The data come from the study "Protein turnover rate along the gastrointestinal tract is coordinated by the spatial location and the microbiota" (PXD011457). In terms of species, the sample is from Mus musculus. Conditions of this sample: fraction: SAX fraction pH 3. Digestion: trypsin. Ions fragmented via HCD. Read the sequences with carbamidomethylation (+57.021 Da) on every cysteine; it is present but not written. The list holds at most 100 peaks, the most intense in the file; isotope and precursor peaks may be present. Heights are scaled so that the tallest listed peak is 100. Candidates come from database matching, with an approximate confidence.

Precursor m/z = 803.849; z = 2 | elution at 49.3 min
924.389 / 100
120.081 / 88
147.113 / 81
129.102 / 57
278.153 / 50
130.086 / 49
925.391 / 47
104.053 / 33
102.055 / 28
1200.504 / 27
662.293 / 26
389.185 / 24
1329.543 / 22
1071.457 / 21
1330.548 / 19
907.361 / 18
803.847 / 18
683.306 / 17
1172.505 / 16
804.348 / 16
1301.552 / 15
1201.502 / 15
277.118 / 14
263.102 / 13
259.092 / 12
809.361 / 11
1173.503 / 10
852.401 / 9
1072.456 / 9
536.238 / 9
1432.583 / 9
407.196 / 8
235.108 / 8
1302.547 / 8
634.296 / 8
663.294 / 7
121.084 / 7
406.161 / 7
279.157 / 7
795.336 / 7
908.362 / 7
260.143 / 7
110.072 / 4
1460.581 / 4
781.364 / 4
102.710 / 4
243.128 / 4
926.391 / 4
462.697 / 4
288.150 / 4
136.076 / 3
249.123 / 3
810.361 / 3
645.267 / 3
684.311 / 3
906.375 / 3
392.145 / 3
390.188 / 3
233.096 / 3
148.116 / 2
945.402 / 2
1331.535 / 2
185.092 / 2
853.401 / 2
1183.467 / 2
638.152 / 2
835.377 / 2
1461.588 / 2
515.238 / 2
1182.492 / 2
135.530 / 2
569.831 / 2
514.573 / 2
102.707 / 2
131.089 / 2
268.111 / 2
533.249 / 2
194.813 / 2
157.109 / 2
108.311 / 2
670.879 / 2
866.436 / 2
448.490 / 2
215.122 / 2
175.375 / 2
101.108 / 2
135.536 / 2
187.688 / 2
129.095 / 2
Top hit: RMTGSEFDFEEMK
Chance of being right: 0.99
Elemental formula: C68H103N17O24S2 | Calculated mass: 1605.6803 Da | Backbone bonds with an ion: 9 of 12 | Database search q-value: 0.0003 | Source protein: Rab GDP dissociation inhibitor beta (Gdi2, Q61598) | Residues: 423-435 | Organism: Mus musculus | Observed mass: 1605.683 Da | Residues the ladder does not order: R1-M2, T3-S5
Peak labels:
101.11,immonium K
102.06,immonium E
104.05,immonium M
120.08,immonium F
121.08,immonium F+i
129.10,y1-H2O
130.09,y1-NH3
131.09,y1-NH3+i
147.11,y1
148.12,y1+i
233.10,internal MT
235.11,internal FD-CO
249.12,internal EF-CO
259.09,internal EE
260.14,y2-H2O
263.10,internal FD
277.12,internal EF
278.15,y2
279.16,y2+i
288.15,b2
389.19,y3-H2O
390.19,y3-H2O+i
392.15,internal EFD
406.16,internal FEE
407.20,y3
462.70,b8^2
515.24,b5-H2O
533.25,b5
536.24,y4
634.30,a6
645.27,b6-NH3
662.29,b6
663.29,b6+i
683.31,y5
684.31,y5+i
781.36,a7
795.34,prec-NH3^2
803.85,prec^2
804.35,prec^2+i
809.36,b7
810.36,b7+i
906.38,b8-H2O
907.36,b8-NH3
908.36,b8-NH3+i
924.39,b8
925.39,b8+i
926.39,b8+2i
945.40,y7
1071.46,b9
1072.46,b9+i
1172.51,a10
1173.50,a10+i
1182.49,b10-H2O
1183.47,b10-NH3
1200.50,b10
1201.50,b10+i
1301.55,a11
1302.55,a11+i
1329.54,b11
1330.55,b11+i
1432.58,y12-H2O
1460.58,b12
1461.59,b12+i